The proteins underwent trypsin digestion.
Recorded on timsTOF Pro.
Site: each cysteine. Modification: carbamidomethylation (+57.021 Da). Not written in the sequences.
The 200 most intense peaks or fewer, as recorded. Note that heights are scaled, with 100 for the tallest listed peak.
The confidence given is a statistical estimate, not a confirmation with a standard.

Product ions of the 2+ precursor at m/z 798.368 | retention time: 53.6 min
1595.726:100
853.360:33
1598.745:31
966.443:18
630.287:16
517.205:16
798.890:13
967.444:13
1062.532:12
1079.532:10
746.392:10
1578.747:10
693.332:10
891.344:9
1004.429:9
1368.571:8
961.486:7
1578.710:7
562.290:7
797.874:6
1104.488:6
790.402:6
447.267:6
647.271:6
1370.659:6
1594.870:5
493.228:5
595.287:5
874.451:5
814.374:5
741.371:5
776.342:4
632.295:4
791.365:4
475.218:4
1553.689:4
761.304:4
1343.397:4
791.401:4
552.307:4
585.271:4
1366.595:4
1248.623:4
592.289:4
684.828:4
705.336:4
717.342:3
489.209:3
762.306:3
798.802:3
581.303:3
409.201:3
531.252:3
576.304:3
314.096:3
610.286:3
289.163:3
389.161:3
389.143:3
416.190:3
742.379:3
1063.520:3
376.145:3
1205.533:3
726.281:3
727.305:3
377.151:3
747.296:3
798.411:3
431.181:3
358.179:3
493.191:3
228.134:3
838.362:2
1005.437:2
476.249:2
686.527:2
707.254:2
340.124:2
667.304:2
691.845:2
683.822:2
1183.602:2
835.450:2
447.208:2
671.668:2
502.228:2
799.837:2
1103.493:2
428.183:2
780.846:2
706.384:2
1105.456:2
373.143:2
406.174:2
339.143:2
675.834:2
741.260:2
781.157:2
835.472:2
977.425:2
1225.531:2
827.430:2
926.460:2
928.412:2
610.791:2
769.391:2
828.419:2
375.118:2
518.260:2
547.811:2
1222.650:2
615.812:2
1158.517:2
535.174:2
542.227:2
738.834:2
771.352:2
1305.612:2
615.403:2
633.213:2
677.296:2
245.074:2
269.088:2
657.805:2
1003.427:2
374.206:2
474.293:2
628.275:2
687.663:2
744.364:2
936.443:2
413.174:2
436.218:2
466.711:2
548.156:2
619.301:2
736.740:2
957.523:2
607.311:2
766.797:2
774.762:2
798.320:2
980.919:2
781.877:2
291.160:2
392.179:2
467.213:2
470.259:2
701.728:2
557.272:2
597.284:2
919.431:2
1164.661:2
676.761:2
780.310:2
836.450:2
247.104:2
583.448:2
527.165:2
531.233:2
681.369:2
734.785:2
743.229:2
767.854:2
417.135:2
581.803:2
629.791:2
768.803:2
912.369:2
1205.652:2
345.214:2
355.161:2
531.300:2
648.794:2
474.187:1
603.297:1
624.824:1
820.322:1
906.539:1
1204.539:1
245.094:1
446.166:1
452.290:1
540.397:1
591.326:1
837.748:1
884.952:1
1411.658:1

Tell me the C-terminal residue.
Lysine, symbol K.

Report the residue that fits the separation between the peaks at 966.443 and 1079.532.
Gap: 113.089 | Match: leucine or isoleucine (L/I) | Residue mass: 113.084

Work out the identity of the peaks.
1595.726 → prec
853.360 → y7
966.443 → y8
630.287 → b5
517.205 → b4
967.444 → y8 iso1
1079.532 → y9
693.332 → y6
562.290 → y5
447.267 → y4
1370.659 → y11
595.287 → y10-H2O^2
475.218 → y8-NH3^2
489.209 → a4
389.143 → b3
416.190 → internal DGSR
406.174 → internal NYQ

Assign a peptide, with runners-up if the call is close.
[Gln->pyro-Glu]-QNYQLLCMDGSRK (high)

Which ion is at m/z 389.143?
For m/z 389.143, the assignment is b3: the first 3 residues (QNY), charge 1+.